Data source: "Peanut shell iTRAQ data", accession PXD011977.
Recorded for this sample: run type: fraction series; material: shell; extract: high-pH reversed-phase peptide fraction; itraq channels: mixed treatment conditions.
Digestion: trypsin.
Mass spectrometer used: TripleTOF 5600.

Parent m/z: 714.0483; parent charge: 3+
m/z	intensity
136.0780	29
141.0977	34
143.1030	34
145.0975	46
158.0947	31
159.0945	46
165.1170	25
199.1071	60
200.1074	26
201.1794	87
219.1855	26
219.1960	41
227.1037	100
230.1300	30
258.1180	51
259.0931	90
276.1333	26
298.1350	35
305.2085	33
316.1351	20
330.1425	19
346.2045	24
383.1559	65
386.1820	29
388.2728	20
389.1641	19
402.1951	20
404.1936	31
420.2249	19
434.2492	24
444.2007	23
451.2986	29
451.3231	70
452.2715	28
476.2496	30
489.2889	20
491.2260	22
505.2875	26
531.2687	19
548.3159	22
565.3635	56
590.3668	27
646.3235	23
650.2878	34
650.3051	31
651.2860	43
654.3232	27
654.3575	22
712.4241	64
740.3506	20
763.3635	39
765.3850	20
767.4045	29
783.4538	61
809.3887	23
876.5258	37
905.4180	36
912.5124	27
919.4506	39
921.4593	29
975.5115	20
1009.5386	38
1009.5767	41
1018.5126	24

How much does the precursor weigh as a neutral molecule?
First m/z − 1.00728, then × 3: 2139.123 Da.

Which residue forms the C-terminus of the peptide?
Lysine (K)

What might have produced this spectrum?
WAMLGAAGFIIPEAFNK[iTRAQ8plex] - very high

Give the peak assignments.
451.3231	y(1)
565.3635	y(2)
712.4241	y(3)
783.4538	y(4)
912.5124	y(5)
1009.5767	y(6)
505.2875	y(6)++
389.1641	b(3)
905.4180	b(9)
1018.5126	b(10)
740.3506	b(8)-H2O
230.1300	a(2)
276.1333	int. AGF
159.0945	W immonium

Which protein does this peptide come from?
Chlorophyll a-b binding protein, chloroplastic (Ahy_B05g074170, A0A444YY35), residues 161 to 177; the same sequence is also encoded elsewhere (other genes: 1).